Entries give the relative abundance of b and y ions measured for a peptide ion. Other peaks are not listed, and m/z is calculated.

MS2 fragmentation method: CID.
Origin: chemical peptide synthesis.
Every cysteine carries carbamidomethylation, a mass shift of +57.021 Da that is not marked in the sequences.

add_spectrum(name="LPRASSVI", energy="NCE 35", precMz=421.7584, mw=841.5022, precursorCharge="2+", mz=[132.10, 231.17, 356.21, 365.22, 367.25, 525.31, 612.35, 632.37, 711.41, 729.43], intensity=[17, 4, 36, 5, 2, 4, 8, 2, 100, 4], ann=["y1", "y2", "b7²⁺", "y7²⁺", "b3", "b5", "b6", "y6", "b7", "y7"])

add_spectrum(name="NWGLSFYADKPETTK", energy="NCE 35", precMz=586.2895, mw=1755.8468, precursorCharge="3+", mz=[301.13, 358.15, 471.24, 526.77, 575.30, 600.30, 643.82, 700.36, 728.87, 805.88, 821.91], intensity=[7, 2, 1, 1, 4, 2, 12, 6, 100, 2, 3], ann=["b2", "b3", "b4", "y9²⁺", "y5", "y10²⁺", "y11²⁺", "y12²⁺", "y13²⁺", "b14²⁺", "y14²⁺"])

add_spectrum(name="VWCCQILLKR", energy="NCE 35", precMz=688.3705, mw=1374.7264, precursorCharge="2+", mz=[286.15, 303.21, 385.77, 416.30, 446.19, 465.78, 529.38, 545.80, 601.31, 606.22, 638.84, 642.47, 734.27, 770.52, 847.36, 930.56, 960.44, 1073.53, 1090.59, 1201.62], intensity=[29, 24, 6, 24, 26, 15, 41, 71, 26, 15, 100, 65, 12, 26, 26, 53, 15, 24, 65, 9], ann=["b2", "y2", "y6²⁺", "y3", "b3", "y7²⁺", "y4", "y8²⁺", "b9²⁺", "b4", "y9²⁺", "y5", "b5", "y6", "b6", "y7", "b7", "b8", "y8", "b9"])

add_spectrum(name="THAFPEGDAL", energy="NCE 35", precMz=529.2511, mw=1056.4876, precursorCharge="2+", mz=[203.14, 239.11, 310.15, 370.67, 375.19, 428.19, 457.22, 463.70, 504.23, 554.27, 601.28, 683.31, 740.34, 748.35, 855.36, 926.40], intensity=[7, 2, 5, 2, 4, 15, 38, 100, 2, 2, 32, 11, 4, 3, 24, 39], ann=["y2", "b2", "b3", "b7²⁺", "y4", "b8²⁺", "b4", "b9²⁺", "y5", "b5", "y6", "b6", "b7", "y7", "b8", "b9"])

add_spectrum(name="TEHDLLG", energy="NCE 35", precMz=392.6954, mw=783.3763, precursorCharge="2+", mz=[189.12, 298.64, 342.17, 355.18, 483.18, 596.27, 709.35], intensity=[9, 2, 2, 100, 2, 33, 15], ann=["y2", "b5²⁺", "y6²⁺", "b6²⁺", "b4", "b5", "b6"])

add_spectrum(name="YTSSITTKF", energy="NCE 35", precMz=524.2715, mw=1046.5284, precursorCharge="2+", mz=[166.09, 248.64, 265.12, 294.18, 392.22, 395.23, 439.18, 441.73, 442.74, 496.28, 552.27, 609.36, 653.31, 696.39, 754.36, 783.42, 882.46, 884.47], intensity=[18, 1, 36, 6, 14, 8, 4, 80, 31, 38, 11, 8, 4, 14, 7, 100, 50, 8], ann=["y1", "y4²⁺", "b2", "y2", "y7²⁺", "y3", "b4", "b8²⁺", "y8²⁺", "y4", "b5", "y5", "b6", "y6", "b7", "y7", "b8", "y8"])

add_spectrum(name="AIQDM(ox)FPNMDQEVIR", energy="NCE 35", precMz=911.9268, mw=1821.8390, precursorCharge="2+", mz=[288.20, 387.27, 428.21, 516.31, 551.27, 575.25, 624.81, 644.37, 698.32, 722.32, 755.84, 759.40, 819.87, 876.41, 890.44, 933.41, 1004.48, 1064.45, 1101.54, 1179.48, 1248.60, 1307.54, 1395.64, 1436.58, 1510.67, 1535.65, 1648.73], intensity=[3, 3, 2, 5, 2, 7, 2, 8, 2, 23, 2, 15, 30, 2, 9, 2, 5, 8, 100, 5, 25, 3, 6, 3, 9, 6, 8], ann=["y2", "y3", "b4", "y4", "y9²⁺", "b5", "y10²⁺", "y5", "y11²⁺", "b6", "y12²⁺", "y6", "y13²⁺", "y14²⁺", "y7", "b8", "y8", "b9", "y9", "b10", "y10", "b11", "y11", "b12", "y12", "b13", "b14"])

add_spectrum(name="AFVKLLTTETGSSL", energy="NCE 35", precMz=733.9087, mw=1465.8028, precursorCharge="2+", mz=[219.13, 306.17, 318.18, 363.19, 446.28, 464.24, 552.82, 559.36, 575.32, 581.33, 593.28, 624.86, 668.36, 672.44, 694.33, 698.39, 773.49, 795.37, 874.54, 908.46, 1003.58, 1021.54, 1104.63, 1149.64, 1161.65, 1248.70], intensity=[5, 2, 2, 5, 6, 23, 2, 11, 5, 6, 32, 26, 19, 100, 32, 13, 38, 75, 40, 10, 38, 9, 25, 6, 14, 29], ann=["y2", "y3", "b3", "y4", "b4", "y5", "b10²⁺", "b5", "y11²⁺", "b11²⁺", "y6", "y12²⁺", "b13²⁺", "b6", "y7", "y13²⁺", "b7", "y8", "b8", "y9", "b9", "y10", "b10", "y11", "b11", "y12"])

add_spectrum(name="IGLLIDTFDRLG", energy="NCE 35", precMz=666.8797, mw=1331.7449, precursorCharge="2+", mz=[284.20, 345.22, 397.28, 460.25, 468.74, 510.36, 525.28, 572.82, 581.83, 607.32, 610.34, 625.39, 629.36, 708.37, 726.44, 823.39, 873.51, 936.48, 988.53, 1049.56, 1144.64, 1162.65, 1219.67], intensity=[25, 7, 43, 14, 4, 31, 4, 75, 11, 25, 32, 12, 49, 30, 5, 100, 6, 75, 6, 19, 19, 2, 5], ann=["b3", "y3", "b4", "y4", "y8²⁺", "b5", "y9²⁺", "b10²⁺", "y10²⁺", "y5", "y11²⁺", "b6", "b11²⁺", "y6", "b7", "y7", "b8", "y8", "b9", "y9", "b10", "y10", "y11"])

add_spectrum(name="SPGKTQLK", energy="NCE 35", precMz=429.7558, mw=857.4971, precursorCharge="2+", mz=[147.11, 185.09, 185.61, 242.11, 245.16, 260.20, 300.16, 309.20, 337.71, 356.70, 370.21, 386.24, 388.26, 471.26, 489.30, 599.31, 617.40, 674.42, 712.40, 771.47], intensity=[15, 13, 7, 6, 3, 7, 5, 7, 57, 3, 16, 100, 8, 6, 30, 15, 20, 48, 41, 3], ann=["y1", "b2", "b4²⁺", "b3", "y4²⁺", "y2", "b6²⁺", "y5²⁺", "y6²⁺", "b7²⁺", "b4", "y7²⁺", "y3", "b5", "y4", "b6", "y5", "y6", "b7", "y7"])

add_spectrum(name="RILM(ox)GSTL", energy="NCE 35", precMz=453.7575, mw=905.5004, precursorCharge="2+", mz=[132.10, 233.15, 377.20, 383.28, 388.21, 524.24, 530.31, 587.33, 674.37, 775.41], intensity=[7, 50, 14, 29, 29, 21, 43, 14, 71, 100], ann=["y1", "y2", "y4", "b3", "b7²⁺", "y5", "b4", "b5", "b6", "b7"])

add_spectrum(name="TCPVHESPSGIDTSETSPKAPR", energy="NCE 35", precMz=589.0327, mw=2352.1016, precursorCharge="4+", mz=[262.09, 406.17, 486.76, 498.22, 514.93, 537.28, 543.94, 595.27, 632.64, 651.34, 665.66, 679.85, 698.02, 723.37, 751.36, 771.89, 811.34, 815.41, 879.93], intensity=[6, 2, 1, 1, 11, 2, 2, 2, 6, 2, 1, 2, 100, 3, 1, 9, 2, 3, 1], ann=["b2", "b7²⁺", "y9²⁺", "b9²⁺", "y15³⁺", "y10²⁺", "y16³⁺", "b5", "y18³⁺", "y12²⁺", "y19³⁺", "y13²⁺", "y20³⁺", "y14²⁺", "y21³⁺", "y15²⁺", "b7", "y16²⁺", "y17²⁺"])

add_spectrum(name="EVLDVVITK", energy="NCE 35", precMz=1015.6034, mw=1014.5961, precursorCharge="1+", mz=[342.20, 361.24, 457.23, 460.31, 556.30, 559.38, 655.37, 674.41, 768.45, 787.49, 869.50, 886.56], intensity=[7, 24, 25, 39, 75, 61, 100, 18, 38, 19, 16, 10], ann=["b3", "y3", "b4", "y4", "b5", "y5", "b6", "y6", "b7", "y7", "b8", "y8"])

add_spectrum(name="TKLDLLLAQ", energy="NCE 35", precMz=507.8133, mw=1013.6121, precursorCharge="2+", mz=[147.08, 218.11, 230.15, 286.18, 331.20, 343.23, 399.26, 434.78, 444.28, 457.29, 458.26, 557.37, 571.34, 672.39, 684.43, 785.48, 797.51, 868.55], intensity=[9, 39, 11, 1, 54, 6, 11, 6, 45, 2, 17, 16, 55, 9, 100, 26, 87, 92], ann=["y1", "y2", "b2", "b5²⁺", "y3", "b3", "b7²⁺", "b8²⁺", "y4", "y8²⁺", "b4", "y5", "b5", "y6", "b6", "y7", "b7", "b8"])